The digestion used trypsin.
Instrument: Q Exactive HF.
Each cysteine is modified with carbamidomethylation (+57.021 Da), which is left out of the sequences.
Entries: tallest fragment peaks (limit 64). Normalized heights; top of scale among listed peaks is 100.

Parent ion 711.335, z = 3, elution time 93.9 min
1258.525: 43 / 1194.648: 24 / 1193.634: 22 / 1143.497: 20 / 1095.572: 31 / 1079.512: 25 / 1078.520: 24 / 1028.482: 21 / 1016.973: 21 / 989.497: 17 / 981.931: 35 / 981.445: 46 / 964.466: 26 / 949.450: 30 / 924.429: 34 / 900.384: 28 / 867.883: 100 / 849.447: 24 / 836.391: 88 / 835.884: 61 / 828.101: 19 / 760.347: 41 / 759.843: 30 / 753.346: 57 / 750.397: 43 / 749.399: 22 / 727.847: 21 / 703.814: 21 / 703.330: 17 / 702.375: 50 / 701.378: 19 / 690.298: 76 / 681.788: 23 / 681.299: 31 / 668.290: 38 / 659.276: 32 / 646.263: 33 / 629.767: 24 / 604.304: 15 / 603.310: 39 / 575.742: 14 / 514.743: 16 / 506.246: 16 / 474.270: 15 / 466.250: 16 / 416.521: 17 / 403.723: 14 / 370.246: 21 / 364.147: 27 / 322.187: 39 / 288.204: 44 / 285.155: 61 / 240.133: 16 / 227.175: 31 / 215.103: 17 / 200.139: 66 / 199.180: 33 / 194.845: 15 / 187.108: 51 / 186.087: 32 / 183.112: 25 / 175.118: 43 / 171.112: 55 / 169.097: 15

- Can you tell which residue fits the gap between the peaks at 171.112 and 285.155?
  Observed difference: 114.043. Matching residue: asparagine (N). Residue mass: 114.043.

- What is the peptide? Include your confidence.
  VANISEFLDDKM[Oxidation]STNEFR
Conf.: very high, 99%

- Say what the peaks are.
  y1 +R (175.118), y2 +F (322.187), y6 (753.346), y7 +M[Oxidation] (900.384), y8 +K (1028.482), y8^2 (514.743), y9 +D (1143.497), y10 +D (1258.525), y10^2 (629.767), y12^2 +FL (759.843), y14^2 +SE (867.883), y15^2 +I (924.429), y16^2 +N (981.445), y17^2 +A (1016.973), b2 +VA (171.112), b3 +N (285.155), b9 (989.497), y7-CH4SO (836.391), y9-CH4SO (1079.512), y12-CH4SO^2 (727.847), y14-CH4SO^2 (835.884), y16-CH4SO^2 (949.450), internal-SEF (364.147), y12^2+i (760.347)

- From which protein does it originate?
  lipoate--protein ligase (BATR1942_02735, A0ABM5LUJ0), residues 182 to 199.

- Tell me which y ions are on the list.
  y1, y2, y6, y7, y8, y9, y10, y12, y14, y15, y16 and y17.